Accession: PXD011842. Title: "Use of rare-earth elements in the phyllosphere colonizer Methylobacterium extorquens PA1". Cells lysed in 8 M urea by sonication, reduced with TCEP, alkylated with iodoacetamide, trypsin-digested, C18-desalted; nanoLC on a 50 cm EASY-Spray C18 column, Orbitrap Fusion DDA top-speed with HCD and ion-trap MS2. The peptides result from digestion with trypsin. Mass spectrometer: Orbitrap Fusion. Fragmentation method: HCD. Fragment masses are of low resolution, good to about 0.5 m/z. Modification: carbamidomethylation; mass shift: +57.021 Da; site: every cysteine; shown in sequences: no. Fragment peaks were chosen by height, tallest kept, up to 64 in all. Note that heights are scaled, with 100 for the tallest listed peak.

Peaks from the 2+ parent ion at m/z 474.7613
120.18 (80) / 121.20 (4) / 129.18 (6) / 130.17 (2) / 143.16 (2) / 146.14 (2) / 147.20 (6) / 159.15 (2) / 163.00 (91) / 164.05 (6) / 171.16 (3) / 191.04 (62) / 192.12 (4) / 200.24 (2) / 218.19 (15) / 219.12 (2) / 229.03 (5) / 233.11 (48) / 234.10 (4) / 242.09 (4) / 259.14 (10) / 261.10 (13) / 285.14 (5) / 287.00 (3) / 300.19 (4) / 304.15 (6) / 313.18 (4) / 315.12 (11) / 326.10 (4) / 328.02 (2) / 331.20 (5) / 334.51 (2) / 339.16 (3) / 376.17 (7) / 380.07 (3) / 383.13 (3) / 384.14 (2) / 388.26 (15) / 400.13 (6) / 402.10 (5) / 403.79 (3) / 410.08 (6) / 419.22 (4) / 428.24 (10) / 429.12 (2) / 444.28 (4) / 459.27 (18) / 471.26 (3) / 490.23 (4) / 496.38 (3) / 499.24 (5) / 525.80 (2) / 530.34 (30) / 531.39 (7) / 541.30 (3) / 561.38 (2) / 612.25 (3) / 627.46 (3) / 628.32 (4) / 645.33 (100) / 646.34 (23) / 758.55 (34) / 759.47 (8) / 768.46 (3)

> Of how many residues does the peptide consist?
Peptide length = 9 residues.

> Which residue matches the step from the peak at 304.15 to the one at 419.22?
The two peaks differ by 115.07; this matches aspartate (D), residue mass 115.03.

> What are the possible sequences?
[+43.0058]-FLDAAGLAK (strong)

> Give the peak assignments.
- 147.20: y1
- 218.19: y2
- 331.20: y3
- 388.26: y4
- 459.27: y5
- 530.34: y6
- 645.33: y7
- 758.55: y8
- 191.04: b1
- 304.15: b2
- 419.22: b3
- 490.23: b4
- 561.38: b5
- 129.18: y1-H2O
- 200.24: y2-H2O
- 313.18: y3-H2O
- 628.32: y7-NH3
- 163.00: a1
- 120.18: immonium F
- 531.39: y6 13C
- 646.34: y7 13C
- 759.47: y8 13C